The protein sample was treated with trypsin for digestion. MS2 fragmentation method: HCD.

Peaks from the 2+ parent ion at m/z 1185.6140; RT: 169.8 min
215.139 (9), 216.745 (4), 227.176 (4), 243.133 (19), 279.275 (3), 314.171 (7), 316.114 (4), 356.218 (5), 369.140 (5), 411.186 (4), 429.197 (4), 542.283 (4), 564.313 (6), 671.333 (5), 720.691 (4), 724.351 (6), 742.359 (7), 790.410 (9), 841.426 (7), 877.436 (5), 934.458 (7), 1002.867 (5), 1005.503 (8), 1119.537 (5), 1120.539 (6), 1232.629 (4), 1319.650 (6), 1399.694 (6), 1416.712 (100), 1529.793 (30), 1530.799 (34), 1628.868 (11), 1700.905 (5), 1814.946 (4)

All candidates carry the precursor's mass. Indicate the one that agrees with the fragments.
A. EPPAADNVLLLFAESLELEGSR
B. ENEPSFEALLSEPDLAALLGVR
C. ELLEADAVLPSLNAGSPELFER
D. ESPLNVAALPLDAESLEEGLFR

The answer is C. b and y ions matched to peaks: 0 for A, 0 for B, 17 for C and 0 for D.

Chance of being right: 99%
Peak labels:
mz,ion
215.14,a2
227.18,internal LL
243.13,b2
314.17,internal LEA
316.11,internal EAD
356.22,b3
429.20,internal LEAD
564.31,y4
671.33,b6
724.35,b7-H2O
742.36,b7
790.41,y6
841.43,b8
877.44,y7
934.46,y8
1005.50,y9
1119.54,y10
1120.54,y10 iso1
1232.63,y11
1319.65,y12
1399.69,y13-NH3
1416.71,y13
1529.79,y14
1530.80,y14 iso1
1628.87,y15
1814.95,y17